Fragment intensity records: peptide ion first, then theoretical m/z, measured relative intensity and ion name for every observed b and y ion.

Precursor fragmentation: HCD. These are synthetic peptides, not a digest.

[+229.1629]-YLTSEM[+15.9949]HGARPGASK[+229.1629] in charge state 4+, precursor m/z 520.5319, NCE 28
peak 344.713 40 "y5 2+"
peak 370.551 370 "y9 3+"
peak 376.276 170 "y1"
peak 393.234 100 "b1"
peak 419.563 90 "y10 3+"
peak 422.764 20 "y6 2+"
peak 458.282 110 "y7 2+"
peak 463.308 90 "y2"
peak 486.793 999 "y8 2+"
peak 506.318 140 "b2"
peak 554.271 40 "b7 2+"
peak 555.323 659 "y9 2+"
peak 591.366 30 "y4"
peak 607.365 160 "b3"
peak 628.840 50 "y10 2+"
peak 688.419 100 "y5"
peak 693.362 40 "y11 2+"
peak 694.397 170 "b4"
peak 736.878 40 "y12 2+"
peak 787.401 30 "y13 2+"
peak 823.440 350 "b5"
peak 970.475 60 "b6"

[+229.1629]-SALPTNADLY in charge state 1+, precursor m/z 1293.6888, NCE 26
peak 317.202 50 "b1"
peak 388.239 190 "b2"
peak 501.323 999 "b3"
peak 595.272 20 "y5"
peak 598.376 30 "b4"
peak 699.424 130 "b5"
peak 793.373 410 "y7"
peak 813.467 200 "b6"
peak 884.504 270 "b7"
peak 906.457 100 "y8"
peak 977.494 20 "y9"
peak 999.531 899 "b8"
peak 1112.615 569 "b9"

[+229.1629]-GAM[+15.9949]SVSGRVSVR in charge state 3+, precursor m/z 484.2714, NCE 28
peak 175.119 999 "y1"
peak 230.648 10 "y4 2+"
peak 274.187 50 "y2"
peak 287.192 60 "b1"
peak 308.698 20 "y5 2+"
peak 337.209 130 "y6 2+"
peak 358.229 210 "b2"
peak 361.219 170 "y3"
peak 430.259 470 "y8 2+"
peak 460.288 290 "y4"
peak 473.775 300 "y9 2+"
peak 496.263 70 "b8 2+"
peak 505.264 190 "b3"
peak 545.797 20 "b9 2+"
peak 547.293 10 "y10 2+"
peak 582.811 10 "y11 2+"
peak 589.313 150 "b10 2+"
peak 592.296 290 "b4"
peak 638.848 180 "b11 2+"
peak 691.365 50 "b5"
peak 760.442 20 "y7"
peak 778.397 10 "b6"

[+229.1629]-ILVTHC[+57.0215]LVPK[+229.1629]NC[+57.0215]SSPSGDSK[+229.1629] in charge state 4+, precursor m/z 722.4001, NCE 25
peak 397.260 79 "b5 2+"
peak 410.224 158 "y6 2+"
peak 463.308 53 "y2"
peak 477.276 210 "b6 2+"
peak 533.818 342 "b7 2+"
peak 574.635 79 "y12 3+"
peak 578.335 26 "y3"
peak 583.352 579 "b8 2+"
peak 632.032 26 "b12 3+"
peak 635.356 53 "y4"
peak 656.454 53 "b4"
peak 661.042 26 "b13 3+"
peak 690.053 131 "b14 3+"
peak 744.382 26 "y16 3+"
peak 751.415 26 "b16 3+"
peak 793.513 53 "b5"
peak 808.764 26 "b18 3+"
peak 819.441 131 "y6"
peak 861.448 999 "y12 2+"
peak 906.473 26 "y7"
peak 910.982 158 "y13 2+"
peak 967.524 131 "y14 2+"
peak 1034.576 79 "b14 2+"
peak 1047.540 105 "y15 2+"
peak 1165.696 26 "b8"

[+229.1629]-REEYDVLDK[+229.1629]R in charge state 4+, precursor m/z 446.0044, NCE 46
peak 175.119 380 "y1"
peak 193.639 100 "b1 2+"
peak 258.161 60 "b2 2+"
peak 266.692 739 "y2 2+"
peak 322.682 280 "b3 2+"
peak 324.206 30 "y3 2+"
peak 380.748 20 "y4 2+"
peak 386.271 40 "b1"
peak 404.214 70 "b4 2+"
peak 430.282 70 "y5 2+"
peak 461.727 999 "b5 2+"
peak 487.795 30 "y6 2+"
peak 511.261 40 "b6 2+"
peak 532.377 20 "y2"
peak 569.327 10 "y7 2+"
peak 625.317 30 "b8 2+"
peak 644.357 40 "b3"
peak 807.420 20 "b4"
peak 922.447 150 "b5"
peak 1021.515 10 "b6"

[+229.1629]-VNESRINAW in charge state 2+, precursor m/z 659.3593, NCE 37
peak 205.097 46 "y1"
peak 276.134 23 "y2"
peak 329.239 42 "b1"
peak 408.232 46 "b5 2+"
peak 443.282 29 "b2"
peak 521.796 47 "b7 2+"
peak 557.314 25 "b8 2+"
peak 572.324 94 "b3"
peak 659.356 999 "b4"
peak 746.394 94 "y6"
peak 875.437 17 "y7"
peak 989.480 83 "y8"
peak 1042.584 11 "b7"

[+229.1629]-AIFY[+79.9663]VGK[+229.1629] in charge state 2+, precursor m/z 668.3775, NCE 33
peak 301.207 969 "b1"
peak 376.276 240 "y1"
peak 414.291 999 "b2"
peak 433.297 500 "y2"
peak 518.278 40 "y6 2+"
peak 532.366 260 "y3"
peak 561.360 370 "b3"
peak 775.395 310 "y4"
peak 804.389 280 "b4"
peak 903.458 250 "b5"
peak 922.464 749 "y5"
peak 960.479 100 "b6"
peak 1035.548 390 "y6"

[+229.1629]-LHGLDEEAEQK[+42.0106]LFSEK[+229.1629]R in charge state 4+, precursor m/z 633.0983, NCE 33
peak 175.119 40 "y1"
peak 240.660 170 "b2 2+"
peak 266.692 40 "y2 2+"
peak 269.171 460 "b3 2+"
peak 325.713 170 "b4 2+"
peak 331.213 30 "y3 2+"
peak 343.254 100 "b1"
peak 374.729 70 "y4 2+"
peak 383.226 999 "b5 2+"
peak 436.261 20 "y8 3+"
peak 447.748 559 "b6 2+"
peak 448.264 380 "y5 2+"
peak 480.313 220 "b2"
peak 502.954 10 "y10 3+"
peak 504.806 230 "y6 2+"
peak 512.269 689 "b7 2+"
peak 532.377 40 "y2"
peak 537.335 320 "b3"
peak 547.788 310 "b8 2+"
peak 589.858 320 "y7 2+"
peak 612.309 100 "b9 2+"
peak 650.419 120 "b4"
peak 653.888 519 "y8 2+"
peak 676.338 30 "b10 2+"
peak 718.409 669 "y9 2+"
peak 748.451 20 "y4"
peak 753.927 869 "y10 2+"
peak 761.391 30 "b11 2+"
peak 765.446 110 "b5"
peak 818.449 440 "y11 2+"
peak 882.970 310 "y12 2+"
peak 894.488 70 "b6"
peak 940.484 440 "y13 2+"
peak 997.026 20 "y14 2+"
peak 1023.531 50 "b7"
peak 1025.536 30 "y15 2+"
peak 1094.568 10 "b8"
peak 1223.611 10 "b9"

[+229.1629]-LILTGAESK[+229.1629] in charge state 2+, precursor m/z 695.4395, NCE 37
peak 343.254 999 "b1"
peak 376.276 220 "y1"
peak 456.338 819 "b2"
peak 463.308 390 "y2"
peak 569.422 460 "b3"
peak 592.350 170 "y3"
peak 663.387 120 "y4"
peak 670.470 220 "b4"
peak 720.409 440 "y5"
peak 727.492 130 "b5"
peak 798.529 130 "b6"
peak 821.457 589 "y6"
peak 927.571 160 "b7"
peak 934.541 589 "y7"
peak 1014.603 40 "b8"
peak 1047.625 400 "y8"

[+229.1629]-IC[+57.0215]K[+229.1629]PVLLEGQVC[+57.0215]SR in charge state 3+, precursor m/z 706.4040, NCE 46
peak 175.119 889 "y1"
peak 262.151 260 "y2"
peak 343.254 999 "b1"
peak 422.182 220 "y3"
peak 430.775 629 "b3 2+"
peak 479.301 140 "b4 2+"
peak 503.285 549 "b2"
peak 528.836 759 "b5 2+"
peak 585.378 569 "b6 2+"
peak 641.920 160 "b7 2+"
peak 649.309 60 "y5"
peak 706.330 669 "y6"
peak 706.441 160 "b8 2+"
peak 734.952 80 "b9 2+"
peak 835.373 190 "y7"
peak 860.543 90 "b3"
peak 948.457 210 "y8"
peak 1056.664 40 "b5"
peak 1061.541 160 "y9"
peak 1160.609 60 "y10"
peak 1169.748 30 "b6"
peak 1257.662 290 "y11"

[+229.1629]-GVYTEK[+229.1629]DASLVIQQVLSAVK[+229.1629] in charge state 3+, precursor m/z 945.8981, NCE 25
peak 376.276 480 "y1"
peak 386.260 30 "b2"
peak 475.344 370 "y2"
peak 546.381 310 "y3"
peak 549.323 20 "b3"
peak 551.345 30 "y8 2+"
peak 568.839 30 "b6 2+"
peak 626.353 320 "b7 2+"
peak 633.413 519 "y4"
peak 661.871 50 "b8 2+"
peak 705.387 70 "b9 2+"
peak 746.497 559 "y5"
peak 761.930 230 "b10 2+"
peak 779.414 20 "b5"
peak 811.464 609 "b11 2+"
peak 845.566 250 "y6"
peak 868.006 549 "b12 2+"
peak 932.035 450 "b13 2+"
peak 973.624 230 "y7"
peak 996.064 549 "b14 2+"
peak 1029.140 40 "y15 2+"
peak 1045.599 999 "b15 2+"
peak 1101.683 320 "y8"
peak 1102.141 779 "b16 2+"
peak 1136.672 50 "b6"
peak 1144.186 20 "y17 2+"
peak 1145.657 420 "b17 2+"
peak 1181.175 300 "b18 2+"
peak 1214.767 230 "y9"
peak 1225.717 40 "y18 2+"
peak 1230.709 569 "b19 2+"
peak 1251.698 20 "b7"
peak 1313.835 70 "y10"
peak 1426.919 20 "y11"
peak 1513.952 10 "y12"
peak 1522.852 20 "b10"
peak 1584.989 70 "y13"
peak 1621.920 30 "b11"
peak 1735.004 30 "b12"

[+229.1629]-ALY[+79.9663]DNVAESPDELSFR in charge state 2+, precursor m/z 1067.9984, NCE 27
peak 175.119 290 "y1"
peak 301.207 729 "b1"
peak 322.187 150 "y2"
peak 409.219 300 "y3"
peak 414.291 310 "b2"
peak 522.303 350 "y4"
peak 651.346 759 "y5"
peak 657.321 190 "b3"
peak 766.373 40 "y6"
peak 772.348 999 "b4"
peak 863.426 380 "y7"
peak 886.391 190 "b5"
peak 950.458 480 "y8"
peak 985.459 360 "b6"
peak 1056.496 230 "b7"
peak 1079.500 130 "y9"
peak 1150.537 260 "y10"
peak 1185.539 410 "b8"
peak 1249.606 50 "y11"
peak 1272.571 90 "b9"
peak 1363.649 260 "y12"
peak 1484.651 110 "b11"
peak 1613.693 60 "b12"

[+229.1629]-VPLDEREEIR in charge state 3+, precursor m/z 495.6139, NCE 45
peak 175.119 649 "y1"
peak 288.203 619 "y2"
peak 329.239 999 "b1"
peak 351.698 150 "y5 2+"
peak 416.220 390 "y6 2+"
peak 417.246 130 "y3"
peak 426.291 60 "b2"
peak 470.277 30 "b6 2+"
peak 473.733 20 "y7 2+"
peak 530.275 10 "y8 2+"
peak 534.798 20 "b7 2+"
peak 539.375 70 "b3"
peak 546.288 260 "y4"
peak 578.801 100 "y9 2+"
peak 599.319 20 "b8 2+"
peak 654.402 180 "b4"
peak 783.445 10 "b5"

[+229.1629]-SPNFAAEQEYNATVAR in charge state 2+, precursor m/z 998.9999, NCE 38
peak 175.119 360 "y1"
peak 246.156 90 "y2"
peak 317.202 999 "b1"
peak 345.224 70 "y3"
peak 414.255 20 "b2"
peak 446.272 90 "y4"
peak 517.309 100 "y5"
peak 528.298 220 "b3"
peak 631.352 80 "y6"
peak 675.366 210 "b4"
peak 746.403 250 "b5"
peak 794.416 220 "y7"
peak 817.441 170 "b6"
peak 840.902 10 "y15 2+"
peak 923.458 80 "y8"
peak 946.483 160 "b7"
peak 1051.517 170 "y9"
peak 1074.542 70 "b8"
peak 1180.559 100 "y10"
peak 1203.584 90 "b9"
peak 1251.596 140 "y11"
peak 1322.634 140 "y12"
peak 1366.648 20 "b10"
peak 1469.702 60 "y13"
peak 1480.691 10 "b11"
peak 1583.745 30 "y14"
peak 1680.798 140 "y15"